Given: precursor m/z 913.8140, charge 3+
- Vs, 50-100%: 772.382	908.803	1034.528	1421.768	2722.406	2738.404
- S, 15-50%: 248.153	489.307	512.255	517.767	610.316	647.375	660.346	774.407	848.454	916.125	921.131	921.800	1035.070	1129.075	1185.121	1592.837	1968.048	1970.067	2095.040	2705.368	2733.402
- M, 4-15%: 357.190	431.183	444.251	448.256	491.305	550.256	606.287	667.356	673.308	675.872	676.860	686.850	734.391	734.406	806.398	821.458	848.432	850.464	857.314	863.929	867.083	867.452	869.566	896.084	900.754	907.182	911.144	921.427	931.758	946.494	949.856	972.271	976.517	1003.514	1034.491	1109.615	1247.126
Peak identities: 444.251 [b_4+], 489.307 [y_5+], 512.255 [b_10++], 517.767 [y_10++], 610.316 [b_12-H2O++], 647.375 [y_7+], 667.356 [b_13-NH3++], 673.308 [b_6+], 675.872 [b_13++], 686.850 [y_14-NH3++], 734.406 [y_8+], 772.382 [b_7+], 848.454 [y_9+], 850.464 [y_17-NH3++], 946.494 [b_18++], 1003.514 [b_19++], 1034.528 [y_10+], 1421.768 [b_14+], 1592.837 [b_16+], 1968.048 [y_20+]
Leading candidate: KDSINDVPGPITLAGNIWNSSAAGITK
Confidence: fairly confident
Chemical formula: C120H195N33O40
Matched intensity: 39%
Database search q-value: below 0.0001
From protein: TonB-dependent outer membrane receptor (CCNA_01155, A0A0H3C8S1)
Position in protein: 559-585
Taxon: Caulobacter vibrioides

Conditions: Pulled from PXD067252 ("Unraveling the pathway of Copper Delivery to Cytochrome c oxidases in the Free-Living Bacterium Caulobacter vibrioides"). Source organism: Caulobacter vibrioides NA1000. Conditions of this sample: strain: NA1000; material: whole cells. The proteins were cleaved with trypsin. Data acquired on timsTOF Pro.